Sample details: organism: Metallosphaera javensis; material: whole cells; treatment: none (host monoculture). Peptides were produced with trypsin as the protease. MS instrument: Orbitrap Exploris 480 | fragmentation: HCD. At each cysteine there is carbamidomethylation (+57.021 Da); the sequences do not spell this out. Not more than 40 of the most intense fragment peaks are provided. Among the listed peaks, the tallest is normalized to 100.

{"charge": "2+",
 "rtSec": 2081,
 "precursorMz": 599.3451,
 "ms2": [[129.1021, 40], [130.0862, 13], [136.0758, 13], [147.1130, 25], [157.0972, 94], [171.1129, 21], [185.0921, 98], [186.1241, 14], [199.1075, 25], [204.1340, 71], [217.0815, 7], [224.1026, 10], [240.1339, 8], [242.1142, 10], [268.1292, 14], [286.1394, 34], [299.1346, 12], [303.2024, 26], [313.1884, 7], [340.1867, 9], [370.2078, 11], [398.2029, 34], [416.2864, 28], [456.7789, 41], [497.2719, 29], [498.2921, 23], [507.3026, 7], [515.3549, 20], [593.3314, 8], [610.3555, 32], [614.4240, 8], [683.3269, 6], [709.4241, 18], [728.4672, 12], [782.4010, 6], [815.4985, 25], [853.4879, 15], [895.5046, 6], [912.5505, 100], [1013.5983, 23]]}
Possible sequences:
1. SPTPSNVVLVGK 0.99
PTMs: none
Formula: C53H92N14O17
Theoretical neutral mass: 1196.6765 Da
Mass error: -0.7 ppm
Bond coverage: 10 of 11
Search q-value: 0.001
Observed mass: 1196.676 Da
Residues whose order the peaks leave open: S1-P2
Fragment assignments:
y1-H2O: 129.1021
y1-NH3: 130.0862
y1: 147.1130
a2: 157.0972
PT-CO internal: 171.1129
b2: 185.0921
y2-H2O: 186.1241
PT internal: 199.1075
y2: 204.1340
b3-H2O: 268.1292
b3: 286.1394
PSN internal: 299.1346
y3: 303.2024
NVV internal: 313.1884
PSNV internal: 398.2029
y4: 416.2864
y9^2+: 456.7789
PSNVV internal: 497.2719
y10-H2O^2+: 498.2921
y10^2+: 507.3026
y5: 515.3549
PSNVVL internal: 610.3555
y6: 614.4240
y7: 728.4672
b8: 782.4010
y8: 815.4985
y9: 912.5505
y10: 1013.5983